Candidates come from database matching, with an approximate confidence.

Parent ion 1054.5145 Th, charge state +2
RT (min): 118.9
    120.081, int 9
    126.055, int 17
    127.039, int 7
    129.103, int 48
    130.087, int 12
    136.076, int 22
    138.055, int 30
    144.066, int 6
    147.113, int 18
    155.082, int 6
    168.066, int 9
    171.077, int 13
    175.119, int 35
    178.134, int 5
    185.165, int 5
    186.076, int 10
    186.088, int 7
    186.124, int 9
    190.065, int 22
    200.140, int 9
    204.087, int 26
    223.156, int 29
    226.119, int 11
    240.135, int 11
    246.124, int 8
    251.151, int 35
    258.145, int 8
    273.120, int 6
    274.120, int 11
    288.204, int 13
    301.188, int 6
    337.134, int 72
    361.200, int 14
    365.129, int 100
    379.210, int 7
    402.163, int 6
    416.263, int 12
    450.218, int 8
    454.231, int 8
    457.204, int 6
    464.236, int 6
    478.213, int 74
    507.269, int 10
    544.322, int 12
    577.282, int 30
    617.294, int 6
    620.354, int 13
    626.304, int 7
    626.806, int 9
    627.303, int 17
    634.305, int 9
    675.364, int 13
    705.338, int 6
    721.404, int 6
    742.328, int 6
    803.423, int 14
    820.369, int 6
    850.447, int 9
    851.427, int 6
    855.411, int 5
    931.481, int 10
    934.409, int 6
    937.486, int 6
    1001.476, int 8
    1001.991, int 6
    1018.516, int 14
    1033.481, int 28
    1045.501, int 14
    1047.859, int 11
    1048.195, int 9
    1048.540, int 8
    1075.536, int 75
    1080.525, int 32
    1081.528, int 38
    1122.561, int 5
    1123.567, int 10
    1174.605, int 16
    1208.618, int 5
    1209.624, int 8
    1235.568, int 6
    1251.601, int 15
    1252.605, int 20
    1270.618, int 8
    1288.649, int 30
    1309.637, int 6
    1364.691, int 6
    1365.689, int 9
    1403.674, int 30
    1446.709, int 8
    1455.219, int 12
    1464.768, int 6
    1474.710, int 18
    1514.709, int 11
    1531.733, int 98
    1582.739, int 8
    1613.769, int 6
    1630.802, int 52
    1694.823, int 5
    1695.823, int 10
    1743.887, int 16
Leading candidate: (cam)-C(cam)FIVGADNVGSQQMQQIR (0.75) or something else (0.25)
Measured neutral mass: 2107.014 Da
Peak identities: 120.081 is imm F | 175.119 is y_1 | 190.065 is a_1 | 273.120 is internal-GSQ | 288.204 is y_2 | 337.134 is a_2 | 365.129 is b_2 | 416.263 is y_3 | 450.218 is a_3 | 478.213 is b_3 | 544.322 is y_4 | 577.282 is b_4 | 634.305 is b_5 | 675.364 is y_5 | 705.338 is b_6 | 803.423 is y_6 | 820.369 is b_7 | 931.481 is y_7 | 934.409 is b_8 | 1018.516 is y_8 | 1033.481 is b_9 | 1045.501 is prec-H2O++ | 1075.536 is y_9 | 1174.605 is y_10 | 1288.649 is y_11 | 1403.674 is y_12 | 1474.710 is y_13 | 1514.709 is y_14-NH3 | 1531.733 is y_14 | 1613.769 is y_15-NH3 | 1630.802 is y_15 | 1743.887 is y_16

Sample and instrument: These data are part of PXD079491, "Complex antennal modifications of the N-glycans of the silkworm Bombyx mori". Biological source: Bombyx mori. The sample: extract: HILIC glycopeptide enrichment, trypsin in-solution digest. The protease used was trypsin. Which instrument and fragmentation? Q Exactive HF and HCD.